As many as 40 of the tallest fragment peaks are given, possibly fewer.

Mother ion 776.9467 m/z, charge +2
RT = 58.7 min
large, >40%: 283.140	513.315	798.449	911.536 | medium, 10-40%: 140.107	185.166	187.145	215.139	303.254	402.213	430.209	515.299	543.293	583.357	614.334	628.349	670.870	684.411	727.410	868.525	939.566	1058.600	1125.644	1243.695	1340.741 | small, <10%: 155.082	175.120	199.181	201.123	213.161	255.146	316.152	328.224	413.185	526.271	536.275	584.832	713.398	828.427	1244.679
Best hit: IVPGQFLAVDPK[+56.0262]GR
Confidence in the match: 90%
Mods: propionylation on K12; Elemental formula: C72H117N19O19; Share of listed intensity explained: 66%; Bonds covered: 9 of 13; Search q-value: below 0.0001; Protein: Splicing factor 3B subunit 3 (SF3B3, Q15393); Organism: Homo sapiens
Annotated peaks:
  155.082 PG internal
  175.120 y1
  185.166 a2
  213.161 b2
  283.140 PGQ internal
  430.209 PGQF internal
  513.315 y4
  543.293 PGQFL internal
  584.832 y10-18^2
  614.334 PGQFLA internal
  628.349 y5
  670.870 y12^2
  727.410 y6
  798.449 y7
  911.536 y8
  1058.600 y9
  1243.695 y11
  1340.741 y12

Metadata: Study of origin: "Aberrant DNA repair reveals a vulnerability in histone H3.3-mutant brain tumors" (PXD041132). Material from Homo sapiens was analysed. The sample was digested using trypsin. The mass spectrometer used was Q Exactive HF, with HCD as the fragmentation method.